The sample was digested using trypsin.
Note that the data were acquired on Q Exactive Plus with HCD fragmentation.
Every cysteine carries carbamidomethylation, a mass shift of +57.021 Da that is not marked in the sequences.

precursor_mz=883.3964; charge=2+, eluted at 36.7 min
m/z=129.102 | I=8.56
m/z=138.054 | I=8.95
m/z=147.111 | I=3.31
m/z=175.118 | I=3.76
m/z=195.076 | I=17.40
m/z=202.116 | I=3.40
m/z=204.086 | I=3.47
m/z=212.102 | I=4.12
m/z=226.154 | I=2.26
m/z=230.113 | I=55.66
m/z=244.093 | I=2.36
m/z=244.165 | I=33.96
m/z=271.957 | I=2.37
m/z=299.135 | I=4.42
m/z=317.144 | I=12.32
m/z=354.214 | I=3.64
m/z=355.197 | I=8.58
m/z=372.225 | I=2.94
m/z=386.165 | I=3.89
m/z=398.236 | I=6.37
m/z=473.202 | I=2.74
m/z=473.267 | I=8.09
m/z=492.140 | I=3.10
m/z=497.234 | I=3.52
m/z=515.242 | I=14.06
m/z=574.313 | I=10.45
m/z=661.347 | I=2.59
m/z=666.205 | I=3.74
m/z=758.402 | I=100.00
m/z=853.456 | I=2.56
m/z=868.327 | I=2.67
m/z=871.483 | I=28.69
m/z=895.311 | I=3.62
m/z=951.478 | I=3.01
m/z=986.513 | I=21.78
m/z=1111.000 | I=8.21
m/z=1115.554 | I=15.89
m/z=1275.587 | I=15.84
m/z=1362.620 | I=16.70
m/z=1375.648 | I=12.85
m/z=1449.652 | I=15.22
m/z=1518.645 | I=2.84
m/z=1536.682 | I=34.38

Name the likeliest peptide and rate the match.
TQSSSCEDLPSTTQPK [0.99]

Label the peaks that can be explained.
129.102: y1-H2O
147.111: y1
202.116: a2
212.102: b2-H2O
226.154: y2-H2O
230.113: b2
244.165: y2
299.135: b3-H2O
317.144: b3
354.214: y3-H2O
355.197: y3-NH3
372.225: y3
386.165: b4-H2O
473.202: b5-H2O
473.267: y4
492.140: int(SCED)
515.242: int(PSTTQ)
574.313: y5
661.347: y6
758.402: y7
871.483: y8
895.311: b8
986.513: y9
1115.554: y10
1275.587: y11
1362.620: y12
1449.652: y13
1536.682: y14

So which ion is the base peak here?
m/z 758.402 = y7; the last 7 residues (PSTTQPK), charge 1+.

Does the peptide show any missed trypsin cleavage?
Zero missed sites.

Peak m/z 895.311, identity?
Identity of m/z 895.311: b8 - the first 8 residues (TQSSSCED), charge 1+.